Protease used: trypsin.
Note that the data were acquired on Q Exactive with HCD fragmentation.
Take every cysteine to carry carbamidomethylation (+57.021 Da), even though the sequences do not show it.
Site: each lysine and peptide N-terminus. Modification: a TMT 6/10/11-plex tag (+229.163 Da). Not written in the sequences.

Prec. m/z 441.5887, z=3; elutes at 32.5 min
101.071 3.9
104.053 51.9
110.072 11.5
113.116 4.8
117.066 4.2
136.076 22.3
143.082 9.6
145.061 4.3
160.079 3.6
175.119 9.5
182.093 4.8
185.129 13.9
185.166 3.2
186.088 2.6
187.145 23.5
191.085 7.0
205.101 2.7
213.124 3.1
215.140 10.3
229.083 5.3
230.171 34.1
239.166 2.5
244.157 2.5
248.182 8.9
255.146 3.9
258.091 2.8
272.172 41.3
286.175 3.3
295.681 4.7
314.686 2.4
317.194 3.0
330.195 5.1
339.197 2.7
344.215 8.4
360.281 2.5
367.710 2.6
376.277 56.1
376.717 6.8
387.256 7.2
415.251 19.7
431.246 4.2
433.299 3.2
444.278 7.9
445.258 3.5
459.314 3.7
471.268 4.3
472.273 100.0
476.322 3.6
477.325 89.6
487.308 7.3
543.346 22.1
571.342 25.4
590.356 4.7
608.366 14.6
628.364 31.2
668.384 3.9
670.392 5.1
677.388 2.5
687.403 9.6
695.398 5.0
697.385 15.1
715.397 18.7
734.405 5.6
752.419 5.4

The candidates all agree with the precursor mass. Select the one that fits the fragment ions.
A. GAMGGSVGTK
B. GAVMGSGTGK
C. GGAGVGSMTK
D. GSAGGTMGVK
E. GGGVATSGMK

Candidate C, GGAGVGSMTK.

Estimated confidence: very high
Explained peaks: y1 376.277 | y2 477.325 | y2^2+ 239.166 | y3 608.366 | y4 695.398 | y5 752.419 | y5^2+ 376.717 | b2 344.215 | b3 415.251 | b4 472.273 | b5 571.342 | b6 628.364 | b7 715.397 | y2-H2O 459.314 | y3-H2O 590.356 | y3-H2O^2+ 295.681 | y4-H2O 677.388 | y4-H2O^2+ 339.197 | y5-H2O 734.405 | y5-H2O^2+ 367.710 | b7-H2O 697.385 | a3 387.256 | a4 444.278 | a5 543.346 | a7 687.403 | internal-GS-CO 117.066 | internal-GS 145.061 | internal-GAG 186.088 | imm. M 104.053 | cleaved tag 230.171